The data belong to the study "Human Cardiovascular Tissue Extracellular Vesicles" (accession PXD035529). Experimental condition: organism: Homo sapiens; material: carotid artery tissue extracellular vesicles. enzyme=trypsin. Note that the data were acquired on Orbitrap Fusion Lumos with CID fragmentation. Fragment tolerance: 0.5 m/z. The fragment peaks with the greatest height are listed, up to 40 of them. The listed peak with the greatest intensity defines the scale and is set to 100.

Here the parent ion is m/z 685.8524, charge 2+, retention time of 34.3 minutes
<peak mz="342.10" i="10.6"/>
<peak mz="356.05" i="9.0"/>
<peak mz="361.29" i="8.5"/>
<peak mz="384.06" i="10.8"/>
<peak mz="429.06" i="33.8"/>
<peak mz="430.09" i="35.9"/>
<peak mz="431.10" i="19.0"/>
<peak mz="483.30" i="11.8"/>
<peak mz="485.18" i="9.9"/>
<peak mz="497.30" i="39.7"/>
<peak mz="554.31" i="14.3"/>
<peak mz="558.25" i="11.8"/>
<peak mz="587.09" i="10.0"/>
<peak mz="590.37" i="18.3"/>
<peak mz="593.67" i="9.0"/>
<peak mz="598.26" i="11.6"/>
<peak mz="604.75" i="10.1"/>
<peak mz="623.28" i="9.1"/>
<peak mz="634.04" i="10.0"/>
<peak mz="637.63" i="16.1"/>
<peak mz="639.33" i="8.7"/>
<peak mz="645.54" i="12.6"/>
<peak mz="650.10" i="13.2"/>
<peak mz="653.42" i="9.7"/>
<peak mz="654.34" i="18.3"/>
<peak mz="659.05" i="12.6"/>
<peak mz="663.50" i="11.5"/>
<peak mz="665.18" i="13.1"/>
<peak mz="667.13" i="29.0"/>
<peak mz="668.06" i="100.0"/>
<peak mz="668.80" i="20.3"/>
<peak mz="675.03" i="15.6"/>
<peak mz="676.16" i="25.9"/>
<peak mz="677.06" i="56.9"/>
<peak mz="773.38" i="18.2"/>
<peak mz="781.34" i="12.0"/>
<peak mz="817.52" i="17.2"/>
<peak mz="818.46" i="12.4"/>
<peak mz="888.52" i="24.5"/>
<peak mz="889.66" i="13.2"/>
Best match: YGM(diox)VAQVTQTLK
Certainty: 85%
Could also be: nothing close
Molecular formula: C59H99N15O20S
Calculated mass: 1369.6912 Da
Bond coverage: 5 of 11
Taxon: Homo sapiens
Precursor neutral mass: 1369.690 Da
Order not fixed by the main ion series: Y1-M3, Q6-V7, T8-Q9, T10-K12
Peaks accounted for: 356.05 is a3 | 361.29 is y3 | 384.06 is b3 | 483.30 is b4 | 554.31 is b5 | 590.37 is y5 | 654.34 is a6 | 677.06 is precursor-H2O^2+ | 781.34 is b7 | 817.52 is y7 | 888.52 is y8 | 889.66 is y8 M+1